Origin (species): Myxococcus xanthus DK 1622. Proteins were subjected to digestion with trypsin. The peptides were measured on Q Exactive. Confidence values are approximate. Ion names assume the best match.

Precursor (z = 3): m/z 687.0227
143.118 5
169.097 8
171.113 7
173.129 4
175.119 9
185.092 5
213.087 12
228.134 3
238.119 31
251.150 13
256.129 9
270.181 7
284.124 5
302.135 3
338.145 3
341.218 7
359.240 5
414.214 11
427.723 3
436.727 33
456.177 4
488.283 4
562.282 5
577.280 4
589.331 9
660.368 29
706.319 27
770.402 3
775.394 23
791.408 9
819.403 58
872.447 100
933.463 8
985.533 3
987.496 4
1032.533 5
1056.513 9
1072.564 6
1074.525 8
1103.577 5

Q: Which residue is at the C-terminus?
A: R = arginine.

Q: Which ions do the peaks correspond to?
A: 175.119 is y1, 359.240 is y3, 488.283 is y4, 589.331 is y5, 660.368 is y6, 775.394 is y7, 872.447 is y8, 436.727 is y8(2+), 985.533 is y9, 1072.564 is y10, 251.150 is b2, 414.214 is b3, 577.280 is b4, 706.319 is b5, 819.403 is b6, 987.496 is b8, 1074.525 is b9, 427.723 is y8-H2O(2+), 1056.513 is b9-H2O, 791.408 is a6, 169.097 is internal-PA, 185.092 is internal-PD-CO, 213.087 is internal-PD, 238.119 is internal-PAS-H2O, 256.129 is internal-PAS, 284.124 is internal-PDA, 302.135 is internal-ATE, 456.177 is internal-YYE

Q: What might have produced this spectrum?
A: {"LHYYEIPASLPDATELAR": "99%"}

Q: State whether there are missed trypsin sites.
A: The peptide contains none.

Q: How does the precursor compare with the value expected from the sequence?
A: The calculated m/z comes out at 687.0213, for an error of +2.0 ppm.

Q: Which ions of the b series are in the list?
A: b2, b3, b4, b5, b6, b8 and b9.